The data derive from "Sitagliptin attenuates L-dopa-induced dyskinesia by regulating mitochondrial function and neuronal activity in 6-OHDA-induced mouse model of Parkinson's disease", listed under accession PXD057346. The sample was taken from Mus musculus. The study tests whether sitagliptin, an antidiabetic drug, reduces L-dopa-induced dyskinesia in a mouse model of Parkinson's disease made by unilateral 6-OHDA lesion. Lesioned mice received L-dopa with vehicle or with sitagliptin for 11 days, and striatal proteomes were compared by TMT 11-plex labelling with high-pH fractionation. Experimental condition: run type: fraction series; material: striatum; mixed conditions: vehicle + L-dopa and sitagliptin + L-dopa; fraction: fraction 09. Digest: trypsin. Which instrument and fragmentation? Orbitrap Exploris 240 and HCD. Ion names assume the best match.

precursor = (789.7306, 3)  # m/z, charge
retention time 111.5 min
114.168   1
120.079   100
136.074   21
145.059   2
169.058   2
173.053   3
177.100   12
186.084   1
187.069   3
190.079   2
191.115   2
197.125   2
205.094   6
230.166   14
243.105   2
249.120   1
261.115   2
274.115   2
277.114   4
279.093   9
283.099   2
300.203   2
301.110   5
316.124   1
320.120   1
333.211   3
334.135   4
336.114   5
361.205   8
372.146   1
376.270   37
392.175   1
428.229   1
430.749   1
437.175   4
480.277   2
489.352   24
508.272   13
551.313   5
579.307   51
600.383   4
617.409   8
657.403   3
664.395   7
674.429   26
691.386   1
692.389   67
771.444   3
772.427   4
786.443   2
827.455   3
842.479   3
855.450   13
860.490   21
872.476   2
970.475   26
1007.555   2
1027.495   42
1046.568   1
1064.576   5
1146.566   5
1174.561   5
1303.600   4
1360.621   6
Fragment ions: Imm-F at 120.079, b(4) at 692.389, b(3) at 579.307, b(7) at 1027.495, y(1) at 376.270, y(4) at 674.429, b(6) at 970.475, y(2) at 489.352, Imm-Y at 136.074, y(6) at 860.490, tag ion at 230.166, b(2) at 508.272, b(5) at 855.450, internal-GF-CO at 177.100, internal-YD at 279.093, y(3) at 617.409, b(1) at 361.205, a(4) at 664.395, internal-GF at 205.094, b(10) at 1360.621, a(8) at 1146.566, b(8) at 1174.561, internal-YDG at 336.114, a(3) at 551.313, internal-N[+0.9840]GQ at 301.110, y(8) at 1064.576, y(5)-NH3 at 772.427, internal-FE at 277.114, b(9) at 1303.600, internal-GFE at 334.135, y(3)-NH3 at 600.383, internal-EG at 187.069, internal-DG at 173.053, a(1) at 333.211, y(4)-NH3 at 657.403, a(5) at 827.455, a(2) at 480.277, internal-EG-H2O at 169.058, y(7) at 1007.555, internal-DG-CO at 145.059, internal-IYD at 392.175, internal-AN[+0.9840]GQ at 372.146, internal-FE-CO at 249.120, internal-GFE-H2O at 316.124, internal-DGF at 320.120, internal-GQ at 186.084, y(6)^2+ at 430.749
ID: [+229.1629]-MFAIYDGFEGFAN[+0.9840]GQIK[+229.1629] - 0.99
Mods: a TMT 6/10/11-plex tag on the N-terminus, deamidation on N13 and a TMT 6/10/11-plex tag on K17; Chemical formula: C105[13C]8H165N21[15N]2O30S; Precursor mass error: -13.6 ppm; Explained intensity: 95%; Cleavages seen: 15 of 16; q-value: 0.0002; Protein match: ATP-dependent 6-phosphofructokinase, platelet type (Pfkp, Q9WUA3); Position in protein: 442-458; Neutral mass: 2366.170 Da; Order taken from the database: A12-N13